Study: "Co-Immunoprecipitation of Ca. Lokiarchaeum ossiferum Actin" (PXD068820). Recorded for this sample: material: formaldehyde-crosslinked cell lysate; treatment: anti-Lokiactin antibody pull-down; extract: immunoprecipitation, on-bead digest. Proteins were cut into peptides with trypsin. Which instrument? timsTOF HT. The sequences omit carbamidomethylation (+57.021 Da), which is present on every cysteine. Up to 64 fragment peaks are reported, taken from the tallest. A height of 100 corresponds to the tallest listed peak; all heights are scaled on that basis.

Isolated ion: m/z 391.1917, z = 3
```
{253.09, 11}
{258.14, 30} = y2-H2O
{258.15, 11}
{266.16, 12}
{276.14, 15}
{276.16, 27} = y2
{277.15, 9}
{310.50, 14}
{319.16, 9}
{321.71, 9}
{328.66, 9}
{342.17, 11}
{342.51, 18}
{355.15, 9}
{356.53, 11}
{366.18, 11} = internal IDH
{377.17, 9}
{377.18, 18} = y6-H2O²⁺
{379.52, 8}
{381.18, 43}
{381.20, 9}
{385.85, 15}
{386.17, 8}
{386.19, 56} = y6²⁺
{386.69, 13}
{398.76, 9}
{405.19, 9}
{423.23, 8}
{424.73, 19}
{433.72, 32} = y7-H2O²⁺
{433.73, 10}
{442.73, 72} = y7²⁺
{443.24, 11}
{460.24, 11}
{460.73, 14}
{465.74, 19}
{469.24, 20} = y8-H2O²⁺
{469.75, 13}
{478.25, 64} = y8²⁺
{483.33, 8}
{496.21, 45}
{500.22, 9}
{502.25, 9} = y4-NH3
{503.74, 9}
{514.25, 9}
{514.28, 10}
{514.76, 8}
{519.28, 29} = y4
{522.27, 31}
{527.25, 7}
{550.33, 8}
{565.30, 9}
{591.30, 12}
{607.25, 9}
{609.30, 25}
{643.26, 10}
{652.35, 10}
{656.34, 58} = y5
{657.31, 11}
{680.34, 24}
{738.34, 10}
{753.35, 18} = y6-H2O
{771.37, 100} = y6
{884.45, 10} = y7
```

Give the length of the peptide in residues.
It contains 10 residues.

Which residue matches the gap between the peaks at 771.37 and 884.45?
It works out to 113.08, which fits leucine or isoleucine (L/I) (residue mass 113.08).

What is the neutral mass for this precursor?
1170.553 Da, which is the difference m/z − 1.00728 multiplied by 3.

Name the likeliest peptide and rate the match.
{"ESAIDHKDEK": "99%"}

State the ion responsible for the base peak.
Peak m/z 771.37 -> y6: the last 6 residues (DHKDEK), charge 1+.